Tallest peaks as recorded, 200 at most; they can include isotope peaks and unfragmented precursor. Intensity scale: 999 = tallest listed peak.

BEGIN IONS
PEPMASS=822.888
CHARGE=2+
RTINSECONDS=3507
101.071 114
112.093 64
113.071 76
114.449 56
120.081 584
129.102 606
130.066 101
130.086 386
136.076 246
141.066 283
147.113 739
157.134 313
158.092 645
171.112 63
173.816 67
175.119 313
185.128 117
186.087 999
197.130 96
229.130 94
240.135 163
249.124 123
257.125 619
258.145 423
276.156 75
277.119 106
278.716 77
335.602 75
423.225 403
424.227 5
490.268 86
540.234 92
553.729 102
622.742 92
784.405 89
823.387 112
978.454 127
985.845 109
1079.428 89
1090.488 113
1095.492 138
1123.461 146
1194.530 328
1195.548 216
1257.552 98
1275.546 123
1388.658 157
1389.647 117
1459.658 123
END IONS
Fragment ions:
- 120.081: imm F
- 129.102: y1-18
- 130.086: y1-17
- 147.113: y1
- 157.134: int. AL-28
- 158.092: a2
- 185.128: int. AL
- 186.087: b2
- 229.130: a3
- 249.124: int. FE-28
- 257.125: b3
- 258.145: y2-18
- 276.156: y2
- 277.119: int. FE
- 423.225: y3
- 424.227: y3 M+1
- 1123.461: b10
- 1257.552: y10-18
- 1275.546: y10
- 1388.658: y11
- 1459.658: y12
Candidate sequences:
1) NAALENSWNTVFEK, carrying a sodium ion in place of a proton (+21.982 Da) at an undetermined site 0.90

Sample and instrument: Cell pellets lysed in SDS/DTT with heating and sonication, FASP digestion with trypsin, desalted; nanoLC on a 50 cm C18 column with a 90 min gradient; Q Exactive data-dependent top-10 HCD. Experimental condition: material: cell pellet. Digestion was done with trypsin. Data were collected on Q Exactive.